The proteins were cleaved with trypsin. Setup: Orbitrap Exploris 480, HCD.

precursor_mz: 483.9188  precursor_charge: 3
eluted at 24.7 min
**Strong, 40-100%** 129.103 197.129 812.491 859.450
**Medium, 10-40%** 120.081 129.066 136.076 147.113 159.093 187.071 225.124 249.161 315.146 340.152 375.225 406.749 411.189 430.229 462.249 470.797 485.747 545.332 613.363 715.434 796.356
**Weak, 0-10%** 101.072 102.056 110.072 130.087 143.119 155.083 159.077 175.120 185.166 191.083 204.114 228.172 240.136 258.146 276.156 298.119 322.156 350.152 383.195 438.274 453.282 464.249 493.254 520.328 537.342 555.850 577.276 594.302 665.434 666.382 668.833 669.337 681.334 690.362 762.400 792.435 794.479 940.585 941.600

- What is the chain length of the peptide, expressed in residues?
  12 residues.

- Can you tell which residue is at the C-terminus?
  Arginine, i.e. R.

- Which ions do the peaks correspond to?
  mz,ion
859.45,y_8
136.08,Imm-Y
249.16,a_2
430.23,y_8^2
159.09,Imm-W
485.75,b_8-H2O^2
462.25,y_4
577.28,y_5
175.12,y_1
669.34,y_11^2 isotope
762.40,y_7
668.83,y_11^2
101.07,Imm-Q

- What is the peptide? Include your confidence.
  LYWQPGKDGVMR
Confidence in the match: 0.99

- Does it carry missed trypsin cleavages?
  After K7; 1 in total.

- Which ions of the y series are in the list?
  y1, y4, y5, y7, y8 and y11.

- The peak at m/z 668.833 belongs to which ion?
  The signal at m/z 668.833 is annotated y_11^2: the last 11 residues (YWQPGKDGVMR), charge 2+.